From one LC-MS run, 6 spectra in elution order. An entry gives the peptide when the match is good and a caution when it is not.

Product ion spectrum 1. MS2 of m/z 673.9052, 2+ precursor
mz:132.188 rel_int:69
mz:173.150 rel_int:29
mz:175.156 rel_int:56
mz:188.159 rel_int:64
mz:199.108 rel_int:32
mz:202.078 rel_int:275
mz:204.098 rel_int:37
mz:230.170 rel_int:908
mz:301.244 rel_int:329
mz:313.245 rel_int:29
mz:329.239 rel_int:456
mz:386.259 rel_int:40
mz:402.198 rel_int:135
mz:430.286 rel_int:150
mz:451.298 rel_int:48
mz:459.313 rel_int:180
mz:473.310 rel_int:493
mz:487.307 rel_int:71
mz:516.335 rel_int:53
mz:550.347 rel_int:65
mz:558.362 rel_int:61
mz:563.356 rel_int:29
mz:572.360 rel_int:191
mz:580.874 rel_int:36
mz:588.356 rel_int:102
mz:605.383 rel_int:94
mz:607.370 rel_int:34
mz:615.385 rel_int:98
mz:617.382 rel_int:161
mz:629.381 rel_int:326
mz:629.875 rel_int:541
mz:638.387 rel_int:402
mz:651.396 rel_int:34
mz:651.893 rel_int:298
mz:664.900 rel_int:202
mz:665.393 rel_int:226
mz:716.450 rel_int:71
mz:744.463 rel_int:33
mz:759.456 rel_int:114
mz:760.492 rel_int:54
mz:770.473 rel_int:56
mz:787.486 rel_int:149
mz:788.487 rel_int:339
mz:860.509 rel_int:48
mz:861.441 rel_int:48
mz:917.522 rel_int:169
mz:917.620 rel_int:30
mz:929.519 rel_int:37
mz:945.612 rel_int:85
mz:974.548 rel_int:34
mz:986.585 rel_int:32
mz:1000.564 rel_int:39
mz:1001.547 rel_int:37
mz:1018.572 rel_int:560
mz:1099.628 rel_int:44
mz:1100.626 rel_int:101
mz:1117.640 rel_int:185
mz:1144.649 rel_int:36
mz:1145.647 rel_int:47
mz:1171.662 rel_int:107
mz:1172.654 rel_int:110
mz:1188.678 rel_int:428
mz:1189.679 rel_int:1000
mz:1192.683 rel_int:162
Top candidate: [+229.1629]-VTGTK[+229.1629]PTNA, probability 0.95
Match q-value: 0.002
Fragment ions:
  230.170 intact tag
  1018.572 y8+
  473.310 b5++
  329.239 b1+
  301.244 a1+
  629.381 b8++
  665.393 parent-NH3++
  664.900 parent-H2O++
  572.360 b7++
  459.313 a3+
  917.522 y7+
  617.382 int TGTK[+229.1629]
  430.286 b2+
  402.198 y4+
  759.456 y5+
  588.356 b4+
  945.612 b5+
  487.307 b3+
  516.335 int GTK[+229.1629]
  860.509 y6+
  1000.564 y8-H2O+
  1001.547 y8-NH3+
  204.098 y2+
  917.620 a5+
  563.356 b7-H2O++

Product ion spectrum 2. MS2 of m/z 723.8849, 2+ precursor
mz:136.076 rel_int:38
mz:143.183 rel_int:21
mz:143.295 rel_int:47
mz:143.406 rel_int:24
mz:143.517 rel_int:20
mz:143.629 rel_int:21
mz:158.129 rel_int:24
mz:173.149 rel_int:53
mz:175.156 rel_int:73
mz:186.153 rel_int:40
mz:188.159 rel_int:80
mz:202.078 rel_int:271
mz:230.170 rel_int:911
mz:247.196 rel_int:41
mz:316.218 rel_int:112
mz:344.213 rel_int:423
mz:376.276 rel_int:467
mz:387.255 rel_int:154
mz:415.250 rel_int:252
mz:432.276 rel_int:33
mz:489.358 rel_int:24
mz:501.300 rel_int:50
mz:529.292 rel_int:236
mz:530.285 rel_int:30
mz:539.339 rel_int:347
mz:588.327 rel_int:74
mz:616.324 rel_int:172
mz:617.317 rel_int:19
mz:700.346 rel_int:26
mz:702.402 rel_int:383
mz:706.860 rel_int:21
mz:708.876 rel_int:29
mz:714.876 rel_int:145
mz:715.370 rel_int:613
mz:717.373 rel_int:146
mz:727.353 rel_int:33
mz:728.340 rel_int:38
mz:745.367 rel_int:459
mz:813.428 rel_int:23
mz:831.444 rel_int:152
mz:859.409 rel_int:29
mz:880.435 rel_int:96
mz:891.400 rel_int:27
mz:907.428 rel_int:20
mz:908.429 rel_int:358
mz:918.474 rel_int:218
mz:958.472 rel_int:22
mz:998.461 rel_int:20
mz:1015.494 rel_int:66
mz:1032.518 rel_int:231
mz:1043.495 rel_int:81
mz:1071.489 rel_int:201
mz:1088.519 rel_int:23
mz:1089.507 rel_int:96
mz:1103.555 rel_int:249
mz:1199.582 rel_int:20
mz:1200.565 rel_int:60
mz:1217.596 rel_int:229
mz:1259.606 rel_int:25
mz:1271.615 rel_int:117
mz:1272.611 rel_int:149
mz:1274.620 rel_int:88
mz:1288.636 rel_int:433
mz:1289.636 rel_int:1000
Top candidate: [+229.1629]-NANSEYYK[+229.1629], probability 0.98
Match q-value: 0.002
Fragment ions:
  230.170 intact tag
  715.370 parent-NH3++
  376.276 y1+
  745.367 b5+
  344.213 b1+
  702.402 y3+
  908.429 b6+
  539.339 y2+
  415.250 b2+
  1103.555 y7+
  529.292 b3+
  1032.518 y6+
  918.474 y5+
  1071.489 b7+
  616.324 b4+
  387.255 a2+
  831.444 y4+
  717.373 a5+
  714.876 parent-H2O++
  316.218 a1+
  880.435 a6+
  1043.495 a7+
  588.327 a4+
  1015.494 y6-NH3+
  501.300 a3+
  136.076 Imm-Y
  728.340 b5-NH3+
  727.353 b5-H2O+
  891.400 b6-NH3+
  813.428 y4-H2O+

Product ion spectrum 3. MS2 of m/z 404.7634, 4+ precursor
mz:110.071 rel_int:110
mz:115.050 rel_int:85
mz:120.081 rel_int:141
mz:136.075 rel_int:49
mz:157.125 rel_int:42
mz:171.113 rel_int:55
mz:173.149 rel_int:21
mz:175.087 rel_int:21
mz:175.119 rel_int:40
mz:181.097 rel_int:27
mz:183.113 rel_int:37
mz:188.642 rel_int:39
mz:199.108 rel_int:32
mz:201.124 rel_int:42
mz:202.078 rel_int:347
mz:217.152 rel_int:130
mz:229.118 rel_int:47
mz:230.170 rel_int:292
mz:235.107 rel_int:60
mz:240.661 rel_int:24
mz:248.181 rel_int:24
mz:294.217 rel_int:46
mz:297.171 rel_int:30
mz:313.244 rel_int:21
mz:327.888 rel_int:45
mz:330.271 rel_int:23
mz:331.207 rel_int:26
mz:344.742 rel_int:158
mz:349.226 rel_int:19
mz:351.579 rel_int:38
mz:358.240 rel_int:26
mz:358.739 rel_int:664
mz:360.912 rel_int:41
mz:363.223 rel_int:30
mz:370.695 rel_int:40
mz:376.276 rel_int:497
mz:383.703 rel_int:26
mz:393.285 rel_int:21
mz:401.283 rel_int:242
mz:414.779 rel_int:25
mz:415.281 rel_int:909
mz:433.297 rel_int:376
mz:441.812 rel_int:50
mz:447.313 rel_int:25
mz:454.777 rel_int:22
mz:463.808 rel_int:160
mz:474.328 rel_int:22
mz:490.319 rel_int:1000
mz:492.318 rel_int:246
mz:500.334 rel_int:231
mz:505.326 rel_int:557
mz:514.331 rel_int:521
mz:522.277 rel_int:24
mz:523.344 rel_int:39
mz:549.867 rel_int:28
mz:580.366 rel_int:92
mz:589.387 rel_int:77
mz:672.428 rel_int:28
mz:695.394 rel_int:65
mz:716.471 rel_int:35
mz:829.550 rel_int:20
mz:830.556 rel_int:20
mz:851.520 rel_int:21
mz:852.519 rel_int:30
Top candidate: [+229.1629]-K[+229.1629]EIPTVGGK[+229.1629], probability 0.95
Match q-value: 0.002
Fragment ions:
  490.319 y3+
  415.281 b3++
  358.739 b2++
  505.326 b5-H2O++
  514.331 b5++
  376.276 y1+
  433.297 y2+
  230.170 intact tag
  463.808 b4++
  217.152 y2++
  115.050 int GG
  589.387 y4+
  171.113 int PT-CO
  294.217 b1++
  201.124 int TV
  188.642 y1++
  183.113 int TV-H2O
  716.471 b2+
  199.108 int PT
  672.428 y5-H2O+
  181.097 int PT-H2O
  830.556 b3+ iso1
  829.550 b3+

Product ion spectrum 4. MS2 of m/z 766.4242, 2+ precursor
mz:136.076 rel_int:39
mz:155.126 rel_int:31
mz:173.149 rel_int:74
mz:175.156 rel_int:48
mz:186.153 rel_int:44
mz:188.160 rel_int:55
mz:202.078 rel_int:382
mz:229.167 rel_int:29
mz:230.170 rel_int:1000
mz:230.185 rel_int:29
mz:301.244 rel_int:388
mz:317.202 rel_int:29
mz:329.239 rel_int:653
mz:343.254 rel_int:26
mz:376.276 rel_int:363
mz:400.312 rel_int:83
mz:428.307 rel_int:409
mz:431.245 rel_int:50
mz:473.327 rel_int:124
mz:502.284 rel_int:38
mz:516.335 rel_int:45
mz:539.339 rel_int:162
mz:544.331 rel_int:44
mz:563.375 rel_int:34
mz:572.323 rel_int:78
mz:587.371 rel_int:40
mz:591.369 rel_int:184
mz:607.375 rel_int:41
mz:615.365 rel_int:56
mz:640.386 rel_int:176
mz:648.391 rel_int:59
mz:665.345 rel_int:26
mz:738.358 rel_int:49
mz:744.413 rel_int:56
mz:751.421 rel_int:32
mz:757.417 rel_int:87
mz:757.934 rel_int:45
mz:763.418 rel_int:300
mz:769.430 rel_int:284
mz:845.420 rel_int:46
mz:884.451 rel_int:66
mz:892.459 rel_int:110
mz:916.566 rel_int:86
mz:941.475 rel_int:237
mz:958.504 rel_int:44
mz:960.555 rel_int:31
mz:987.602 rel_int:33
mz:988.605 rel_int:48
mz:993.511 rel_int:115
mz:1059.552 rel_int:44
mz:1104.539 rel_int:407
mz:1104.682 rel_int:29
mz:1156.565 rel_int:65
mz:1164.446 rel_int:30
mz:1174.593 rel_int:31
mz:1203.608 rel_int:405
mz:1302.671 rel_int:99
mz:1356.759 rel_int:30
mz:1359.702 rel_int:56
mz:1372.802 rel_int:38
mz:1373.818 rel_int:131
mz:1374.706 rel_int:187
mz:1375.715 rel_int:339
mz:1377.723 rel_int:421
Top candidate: [+229.1629]-VVYGDETYK[+229.1629], probability 0.99
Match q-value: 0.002
Fragment ions:
  230.170 intact tag
  329.239 b1+
  428.307 b2+
  1104.539 y7+
  1203.608 y8+
  301.244 a1+
  376.276 y1+
  763.418 b5+
  769.430 y4+
  941.475 y6+
  591.369 b3+
  640.386 y3+
  539.339 y2+
  993.511 b7+
  892.459 b6+
  757.417 parent-H2O++
  400.312 a2+
  884.451 y5+
  1156.565 b8+
  648.391 b4+
  136.076 Imm-Y
  563.375 a3+
  751.421 y4-H2O+

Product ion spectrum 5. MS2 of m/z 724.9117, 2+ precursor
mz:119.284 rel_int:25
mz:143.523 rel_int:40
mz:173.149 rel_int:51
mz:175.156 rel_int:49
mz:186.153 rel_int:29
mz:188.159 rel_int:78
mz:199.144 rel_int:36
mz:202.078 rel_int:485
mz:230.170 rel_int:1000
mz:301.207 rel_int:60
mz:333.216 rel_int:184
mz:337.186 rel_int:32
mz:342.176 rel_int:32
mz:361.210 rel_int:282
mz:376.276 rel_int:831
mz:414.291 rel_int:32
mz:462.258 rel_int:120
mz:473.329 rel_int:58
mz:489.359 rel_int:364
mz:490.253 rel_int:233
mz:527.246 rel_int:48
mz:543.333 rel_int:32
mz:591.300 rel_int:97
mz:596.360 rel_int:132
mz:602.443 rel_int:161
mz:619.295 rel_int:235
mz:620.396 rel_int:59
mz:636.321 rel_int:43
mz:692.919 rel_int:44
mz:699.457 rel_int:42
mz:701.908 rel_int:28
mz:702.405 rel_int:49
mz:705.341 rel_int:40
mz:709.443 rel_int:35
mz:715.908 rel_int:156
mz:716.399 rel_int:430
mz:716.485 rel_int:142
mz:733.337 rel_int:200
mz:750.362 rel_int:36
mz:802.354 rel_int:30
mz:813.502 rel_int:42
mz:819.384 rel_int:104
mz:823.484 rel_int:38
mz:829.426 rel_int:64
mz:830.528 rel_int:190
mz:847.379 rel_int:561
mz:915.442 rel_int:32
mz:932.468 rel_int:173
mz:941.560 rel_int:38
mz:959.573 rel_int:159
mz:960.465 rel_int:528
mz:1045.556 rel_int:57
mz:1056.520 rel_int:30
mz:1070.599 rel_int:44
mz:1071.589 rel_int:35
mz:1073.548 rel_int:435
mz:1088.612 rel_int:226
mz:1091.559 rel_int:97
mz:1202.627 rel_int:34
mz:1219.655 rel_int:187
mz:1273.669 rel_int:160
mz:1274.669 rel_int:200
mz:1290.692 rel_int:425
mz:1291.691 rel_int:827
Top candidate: [+229.1629]-MEENNLIK[+229.1629], probability 0.99
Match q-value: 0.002
Fragment ions:
  230.170 intact tag
  376.276 y1+
  847.379 b5+
  960.465 b6+
  1073.548 b7+
  716.399 parent-NH3++
  489.359 y2+
  361.210 b1+
  619.295 b3+
  490.253 b2+
  1088.612 y7+
  733.337 b4+
  830.528 y5+
  333.216 a1+
  932.468 a6+
  602.443 y3+
  959.573 y6+
  715.908 parent-H2O++
  716.485 y4+
  462.258 a2+
  819.384 a5+
  591.300 a3+
  1045.556 a7+
  1070.599 y7-H2O+
  699.457 y4-NH3+
  813.502 y5-NH3+
  705.341 a4+
  941.560 y6-H2O+
  1071.589 y7-NH3+
  342.176 int NNL
  1056.520 b7-NH3+

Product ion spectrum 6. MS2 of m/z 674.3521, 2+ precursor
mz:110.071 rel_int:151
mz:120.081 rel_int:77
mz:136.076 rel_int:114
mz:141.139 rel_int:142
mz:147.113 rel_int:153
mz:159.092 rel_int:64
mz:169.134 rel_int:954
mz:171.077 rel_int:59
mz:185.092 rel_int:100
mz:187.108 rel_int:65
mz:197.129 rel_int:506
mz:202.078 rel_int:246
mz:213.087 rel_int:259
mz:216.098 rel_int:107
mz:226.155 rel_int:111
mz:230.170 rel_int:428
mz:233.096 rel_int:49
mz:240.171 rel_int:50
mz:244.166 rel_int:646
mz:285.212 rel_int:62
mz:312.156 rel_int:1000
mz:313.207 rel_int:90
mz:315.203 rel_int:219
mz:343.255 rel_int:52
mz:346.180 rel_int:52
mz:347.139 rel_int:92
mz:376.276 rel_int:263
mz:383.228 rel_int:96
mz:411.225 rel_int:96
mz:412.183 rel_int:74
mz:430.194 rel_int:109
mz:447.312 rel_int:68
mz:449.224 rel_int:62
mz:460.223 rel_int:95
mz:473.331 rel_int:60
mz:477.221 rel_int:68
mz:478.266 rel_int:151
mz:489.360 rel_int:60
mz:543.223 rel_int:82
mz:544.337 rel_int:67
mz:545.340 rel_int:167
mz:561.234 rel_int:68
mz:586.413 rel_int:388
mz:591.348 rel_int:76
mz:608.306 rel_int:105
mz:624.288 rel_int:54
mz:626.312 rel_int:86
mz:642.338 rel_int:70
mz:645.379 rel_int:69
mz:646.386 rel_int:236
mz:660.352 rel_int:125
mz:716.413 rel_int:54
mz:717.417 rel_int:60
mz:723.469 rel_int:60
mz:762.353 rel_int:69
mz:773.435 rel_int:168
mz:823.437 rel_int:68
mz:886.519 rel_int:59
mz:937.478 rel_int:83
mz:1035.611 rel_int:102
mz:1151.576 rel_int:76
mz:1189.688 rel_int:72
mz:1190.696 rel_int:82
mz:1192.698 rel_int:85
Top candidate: unidentified

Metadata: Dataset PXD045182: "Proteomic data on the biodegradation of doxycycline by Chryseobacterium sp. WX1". The sample derives from Chryseobacterium sp. P567. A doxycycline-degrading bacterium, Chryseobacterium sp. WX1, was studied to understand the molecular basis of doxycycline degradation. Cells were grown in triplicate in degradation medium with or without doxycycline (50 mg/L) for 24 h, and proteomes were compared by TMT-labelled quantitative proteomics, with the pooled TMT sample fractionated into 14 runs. Recorded for this sample: strain: WX1; material: cells; time: 24 h; medium: doxycycline degradation medium. Proteins were proteolysed with trypsin. Which instrument and fragmentation? Orbitrap Exploris 480 and HCD.